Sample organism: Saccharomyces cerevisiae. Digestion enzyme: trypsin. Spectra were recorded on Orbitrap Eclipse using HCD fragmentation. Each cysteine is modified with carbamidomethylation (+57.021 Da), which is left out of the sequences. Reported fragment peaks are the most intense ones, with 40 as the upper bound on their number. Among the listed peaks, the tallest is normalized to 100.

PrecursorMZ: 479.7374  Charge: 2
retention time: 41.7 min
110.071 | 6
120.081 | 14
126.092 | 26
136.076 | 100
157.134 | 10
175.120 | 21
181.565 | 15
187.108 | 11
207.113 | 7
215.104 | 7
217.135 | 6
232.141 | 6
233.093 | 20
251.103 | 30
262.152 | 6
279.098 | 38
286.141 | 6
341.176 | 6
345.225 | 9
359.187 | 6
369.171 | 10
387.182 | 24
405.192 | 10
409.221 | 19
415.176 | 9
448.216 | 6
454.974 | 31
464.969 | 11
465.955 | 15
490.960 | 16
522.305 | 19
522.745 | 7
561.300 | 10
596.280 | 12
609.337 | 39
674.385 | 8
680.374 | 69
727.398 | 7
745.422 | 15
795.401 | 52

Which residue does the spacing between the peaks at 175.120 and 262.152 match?
A difference of 87.032 is observed; it matches serine (S), residue mass 87.032.

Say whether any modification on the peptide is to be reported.
No, none to report.

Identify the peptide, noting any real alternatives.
{"YDASIFSR": 0.99}

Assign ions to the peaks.
136.076 (imm. Y), 680.374 (y6), 795.401 (y7), 609.337 (y5), 279.098 (b2), 251.103 (a2), 175.120 (y1), 409.221 (y3), 522.305 (y4), 120.081 (imm. F), 262.152 (y2)

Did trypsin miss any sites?
The peptide contains none.

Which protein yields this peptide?
Origin recognition complex subunit 5 (ORC5, P50874), residues 345 to 352.

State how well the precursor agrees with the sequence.
Calculation gives m/z 479.7351, hence an error of +4.8 ppm.